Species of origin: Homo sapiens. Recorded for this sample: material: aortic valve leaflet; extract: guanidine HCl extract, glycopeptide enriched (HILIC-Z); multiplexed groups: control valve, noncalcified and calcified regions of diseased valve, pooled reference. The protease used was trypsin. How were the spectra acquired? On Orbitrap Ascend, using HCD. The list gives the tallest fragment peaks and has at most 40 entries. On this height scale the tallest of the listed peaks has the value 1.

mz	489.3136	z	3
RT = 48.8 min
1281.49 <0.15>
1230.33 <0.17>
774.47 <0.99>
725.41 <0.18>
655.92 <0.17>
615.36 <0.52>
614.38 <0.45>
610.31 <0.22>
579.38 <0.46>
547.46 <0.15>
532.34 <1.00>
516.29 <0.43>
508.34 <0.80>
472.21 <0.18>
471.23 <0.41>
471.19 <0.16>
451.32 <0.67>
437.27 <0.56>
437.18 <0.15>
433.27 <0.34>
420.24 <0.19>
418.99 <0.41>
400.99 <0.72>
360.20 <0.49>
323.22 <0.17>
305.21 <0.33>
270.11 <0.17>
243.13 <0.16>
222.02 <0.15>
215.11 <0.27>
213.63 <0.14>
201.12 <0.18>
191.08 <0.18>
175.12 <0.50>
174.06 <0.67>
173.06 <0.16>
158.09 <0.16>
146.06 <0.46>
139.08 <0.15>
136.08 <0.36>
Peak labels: y1 +K[TMTpro] = 451.32; y2 +G = 508.34; y3 +A = 579.38; b1 +[TMTpro]-Q = 433.27; b2 +V = 532.34; b4 +IE = 774.47; tag ion = 305.21
Peptide candidates:
#1 [TMTpro]-QVIELAGK[TMTpro] - 0.99
Modifications: a TMTpro tag on the N-terminus and a TMTpro tag on K8
Elemental formula: C54[13C]14H118N12[15N]4O18
Calculated monoisotopic mass: 1464.9161 Da
Precursor mass error: +1.9 ppm
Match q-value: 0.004
Organism: Homo sapiens
Measured neutral mass: 1464.919 Da